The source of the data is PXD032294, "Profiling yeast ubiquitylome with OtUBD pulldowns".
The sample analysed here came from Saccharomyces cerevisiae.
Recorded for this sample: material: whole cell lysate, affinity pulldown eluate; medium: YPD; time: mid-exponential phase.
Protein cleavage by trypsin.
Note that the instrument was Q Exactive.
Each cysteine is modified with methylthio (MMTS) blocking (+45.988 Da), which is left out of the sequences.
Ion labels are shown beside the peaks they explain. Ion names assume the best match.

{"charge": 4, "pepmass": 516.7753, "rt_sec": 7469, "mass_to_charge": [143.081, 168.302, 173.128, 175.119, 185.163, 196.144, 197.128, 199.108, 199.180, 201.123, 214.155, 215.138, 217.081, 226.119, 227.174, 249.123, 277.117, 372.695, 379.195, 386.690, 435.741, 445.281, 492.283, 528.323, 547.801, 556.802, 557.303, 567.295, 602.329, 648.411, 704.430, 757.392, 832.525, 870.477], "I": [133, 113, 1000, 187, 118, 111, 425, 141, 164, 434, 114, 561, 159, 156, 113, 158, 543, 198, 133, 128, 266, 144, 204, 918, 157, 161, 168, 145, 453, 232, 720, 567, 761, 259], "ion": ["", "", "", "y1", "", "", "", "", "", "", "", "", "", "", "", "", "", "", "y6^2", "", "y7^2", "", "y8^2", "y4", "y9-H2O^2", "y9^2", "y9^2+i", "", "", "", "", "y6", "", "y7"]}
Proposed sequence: FKEISEAFEILNDPQKR
ID confidence: strong, 90%
Modified residues: none; Chemical formula: C93H146N24O29; Theoretical neutral mass: 2063.0688 Da; Share of listed intensity explained: 29%; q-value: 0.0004; Protein match: Protein SIS1 (SIS1, P25294); Species: Saccharomyces cerevisiae; Precursor neutral mass: 2063.072 Da